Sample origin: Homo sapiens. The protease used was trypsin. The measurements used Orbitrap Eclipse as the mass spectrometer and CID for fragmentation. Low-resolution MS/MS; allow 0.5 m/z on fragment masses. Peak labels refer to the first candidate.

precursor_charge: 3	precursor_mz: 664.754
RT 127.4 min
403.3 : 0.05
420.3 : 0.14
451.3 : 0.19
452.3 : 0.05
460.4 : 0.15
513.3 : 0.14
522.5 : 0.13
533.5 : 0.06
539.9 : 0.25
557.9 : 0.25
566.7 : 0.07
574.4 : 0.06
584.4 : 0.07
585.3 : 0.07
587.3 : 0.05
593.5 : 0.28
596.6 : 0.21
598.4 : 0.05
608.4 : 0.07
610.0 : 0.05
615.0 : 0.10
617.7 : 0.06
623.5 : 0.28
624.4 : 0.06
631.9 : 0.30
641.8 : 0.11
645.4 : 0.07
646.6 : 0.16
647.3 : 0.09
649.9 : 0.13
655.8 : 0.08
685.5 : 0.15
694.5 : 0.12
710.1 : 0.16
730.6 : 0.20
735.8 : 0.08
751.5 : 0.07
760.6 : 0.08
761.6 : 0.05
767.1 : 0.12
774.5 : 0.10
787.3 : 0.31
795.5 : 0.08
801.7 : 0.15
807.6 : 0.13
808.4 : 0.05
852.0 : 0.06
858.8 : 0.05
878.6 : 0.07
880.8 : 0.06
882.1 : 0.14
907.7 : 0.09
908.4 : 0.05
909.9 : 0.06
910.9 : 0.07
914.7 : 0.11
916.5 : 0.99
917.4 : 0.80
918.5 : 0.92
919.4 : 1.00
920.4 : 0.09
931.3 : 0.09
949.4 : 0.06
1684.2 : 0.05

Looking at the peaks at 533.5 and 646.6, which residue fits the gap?
For a gap of 113.1, the match is leucine or isoleucine (L/I), with residue mass 113.1.

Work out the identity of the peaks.
574.4 is y5; 801.7 is y8; 914.7 is y9; 787.3 is y12²⁺; 420.3 is b1; 533.5 is b2; 646.6 is b3; 539.9 is b4²⁺; 596.6 is b5²⁺; 631.9 is b6²⁺; 710.1 is b8²⁺; 760.6 is b9²⁺; 909.9 is b12²⁺; 730.6 is y7 or y11²⁺

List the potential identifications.
(+304.21)-DLIK(+304.21)LAGVTLGQR, probability 0.99

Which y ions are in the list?
y5, y8, y9 and y12.